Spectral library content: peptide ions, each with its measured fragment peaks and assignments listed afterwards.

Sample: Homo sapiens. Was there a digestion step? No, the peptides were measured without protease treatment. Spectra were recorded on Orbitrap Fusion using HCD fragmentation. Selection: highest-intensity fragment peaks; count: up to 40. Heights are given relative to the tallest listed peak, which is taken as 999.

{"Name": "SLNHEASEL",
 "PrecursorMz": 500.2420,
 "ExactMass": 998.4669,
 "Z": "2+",
 "masses": [84.044, 84.081, 86.096, 101.071, 102.055, 110.071, 118.086, 129.102, 132.102, 173.128, 185.165, 216.098, 231.170, 243.134, 327.172, 371.714, 385.219, 385.712, 428.256, 433.741, 442.254, 456.257, 491.238, 491.788, 525.279, 543.290, 560.316, 581.268, 652.305, 654.321, 671.347, 721.326, 739.338, 742.421, 752.405, 753.389, 755.405, 770.415, 868.379, 883.499],
 "heights": [95, 162, 779, 73, 49, 44, 131, 132, 123, 56, 37, 43, 274, 49, 83, 44, 46, 283, 166, 44, 613, 71, 41, 79, 60, 60, 37, 43, 58, 59, 410, 46, 53, 47, 44, 75, 43, 999, 135, 232],
 "assignment": ["immonium E-H2O", "", "immonium L/I", "", "immonium E", "immonium H", "", "", "y1+", "a2+", "", "", "", "y2-H2O+", "", "", "", "", "", "", "", "", "parent-H2O++", "", "", "", "", "b5+", "b6+", "", "", "b7-H2O+", "b7+", "", "", "", "", "", "b8+", ""]}
Probability correct: 0.90
Other contenders: NHVTEASEL, probability 0.10

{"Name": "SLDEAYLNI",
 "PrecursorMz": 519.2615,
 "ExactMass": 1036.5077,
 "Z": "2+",
 "masses": [86.096, 87.055, 118.086, 132.102, 136.076, 167.055, 173.128, 173.480, 201.124, 212.092, 219.134, 228.134, 229.118, 245.077, 246.145, 281.051, 296.197, 299.062, 316.114, 316.150, 321.131, 344.976, 359.029, 359.229, 415.037, 496.735, 498.220, 503.108, 510.754, 516.230, 522.293, 661.283, 679.293, 774.363, 792.377, 820.385, 837.397, 889.395, 906.419, 907.409],
 "heights": [999, 126, 62, 290, 203, 169, 514, 55, 209, 79, 72, 87, 145, 195, 232, 61, 61, 693, 237, 86, 86, 107, 72, 95, 125, 120, 101, 157, 118, 130, 67, 123, 233, 55, 135, 77, 60, 75, 156, 202],
 "assignment": ["immonium L/I", "immonium N", "", "y1+", "immonium Y", "", "a2+", "", "b2+", "", "", "y2-H2O+", "y2-NH3+", "internal DE", "y2+", "", "", "", "internal DEA", "b3+", "", "", "", "y3+", "", "", "b5-H2O+", "", "", "b5+", "y4+", "b6-H2O+", "b6+", "b7-H2O+", "b7+", "", "y7+", "b8-NH3+", "b8+", ""]}
Probability correct: 0.99

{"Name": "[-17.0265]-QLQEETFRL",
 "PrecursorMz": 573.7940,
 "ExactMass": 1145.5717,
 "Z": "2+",
 "masses": [84.044, 86.096, 101.071, 120.081, 129.102, 132.102, 136.076, 146.595, 146.603, 146.611, 146.620, 146.628, 146.636, 197.128, 200.139, 225.123, 241.082, 242.150, 258.109, 271.177, 288.203, 353.182, 423.236, 435.272, 452.730, 461.735, 482.225, 508.247, 534.268, 536.320, 564.788, 611.267, 647.350, 663.310, 665.362, 681.321, 712.315, 776.394, 794.404, 1015.484],
 "heights": [455, 507, 510, 251, 122, 214, 127, 144, 231, 511, 291, 204, 97, 539, 150, 253, 270, 108, 182, 115, 350, 761, 125, 390, 185, 150, 230, 338, 102, 999, 284, 157, 118, 124, 838, 117, 161, 146, 956, 287],
 "assignment": ["a1+", "immonium L/I", "immonium Q", "immonium F", "", "y1+", "", "", "", "", "", "", "", "a2+", "", "b2+", "", "internal LQ", "internal QE", "y2-NH3+", "y2+", "b3+", "", "y3+", "y7-H2O++", "y7++", "b4+", "b8++", "internal ETFR", "y4+", "parent-H2O++", "b5+", "y5-H2O+", "", "y5+", "", "b6+", "y6-H2O+", "y6+", "b8+"]}
Probability correct: 0.99

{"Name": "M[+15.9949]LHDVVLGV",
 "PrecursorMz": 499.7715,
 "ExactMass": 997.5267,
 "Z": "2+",
 "masses": [84.081, 86.096, 110.071, 118.086, 129.102, 132.102, 143.118, 157.097, 171.113, 173.484, 175.108, 185.092, 197.165, 199.181, 213.087, 243.134, 253.094, 288.192, 344.182, 352.162, 398.186, 425.762, 433.781, 434.766, 441.232, 443.772, 449.215, 486.295, 513.213, 548.284, 584.287, 612.281, 647.353, 654.475, 711.349, 739.482, 773.451, 824.433, 881.454, 886.535],
 "heights": [418, 999, 144, 313, 691, 107, 46, 55, 81, 44, 716, 51, 51, 131, 91, 96, 123, 157, 111, 54, 61, 56, 56, 118, 135, 67, 77, 76, 233, 53, 118, 299, 44, 86, 680, 128, 202, 657, 285, 174],
 "assignment": ["", "immonium L/I", "immonium H", "y1+", "", "", "internal LG-CO", "y2-H2O+", "internal LG", "", "y2+", "", "", "", "", "", "internal HD", "y3+", "", "internal HDV", "b3+", "", "", "", "b8++", "", "b4-CH4SO+", "", "b4+", "b5-CH4SO+", "a5+", "b5+", "b6-CH4SO+", "", "b6+", "", "", "b7+", "b8+", ""]}
Probability correct: 0.99

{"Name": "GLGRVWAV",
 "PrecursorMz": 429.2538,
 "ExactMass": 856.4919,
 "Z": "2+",
 "masses": [86.096, 89.060, 98.984, 103.039, 112.087, 118.086, 130.065, 133.086, 143.118, 159.092, 169.134, 171.113, 172.108, 189.124, 197.103, 214.130, 258.124, 296.172, 321.198, 356.717, 359.029, 367.209, 370.714, 384.236, 406.251, 420.248, 455.309, 471.283, 483.304, 499.278, 516.304, 583.368, 588.326, 611.363, 627.337, 641.388, 669.384, 687.394, 712.425, 740.420],
 "heights": [673, 65, 64, 114, 72, 845, 404, 58, 964, 249, 71, 260, 87, 397, 206, 95, 63, 64, 126, 205, 74, 59, 380, 372, 67, 81, 143, 78, 165, 132, 64, 87, 76, 110, 101, 254, 590, 999, 309, 979],
 "assignment": ["immonium L/I", "", "", "", "immonium R-NH3", "y1+", "", "", "a2+", "immonium W", "", "b2+", "", "y2+", "", "internal GR", "internal WA", "", "", "", "", "b4-NH3+", "b7++", "b4+", "", "parent-H2O++", "a5+", "", "b5+", "internal GRVW", "", "", "", "", "", "a6+", "b6+", "y6+", "a7+", "b7+"]}
Probability correct: 0.99

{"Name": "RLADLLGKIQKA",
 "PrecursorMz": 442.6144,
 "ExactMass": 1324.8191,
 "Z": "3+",
 "masses": [129.102, 186.124, 195.113, 201.124, 218.150, 225.171, 239.151, 240.135, 242.150, 249.127, 257.161, 277.122, 281.198, 297.156, 299.208, 313.235, 322.708, 328.198, 329.182, 341.230, 367.246, 384.272, 410.240, 418.935, 435.793, 436.939, 439.231, 456.257, 459.293, 541.347, 555.362, 569.341, 644.410, 654.430, 682.425, 739.447, 741.882, 756.472, 757.489, 867.540],
 "heights": [301, 113, 32, 29, 64, 54, 77, 88, 34, 120, 26, 50, 44, 40, 44, 29, 27, 35, 43, 57, 29, 110, 31, 48, 56, 36, 94, 999, 46, 32, 82, 460, 161, 46, 83, 69, 29, 34, 40, 31],
 "assignment": ["", "internal GK", "", "y2-NH3+", "y2+", "", "", "", "internal IQ", "", "internal QK", "", "", "", "internal LGK", "a3+", "y6++", "y3-H2O+", "y3-NH3+", "b3+", "", "", "", "", "y8++", "parent-NH3+++", "b4-NH3+", "b4+", "y4+", "a5+", "", "b5+", "y6+", "a6+", "b6+", "b7+", "", "", "y7+", "b8+"]}
Probability correct: 0.99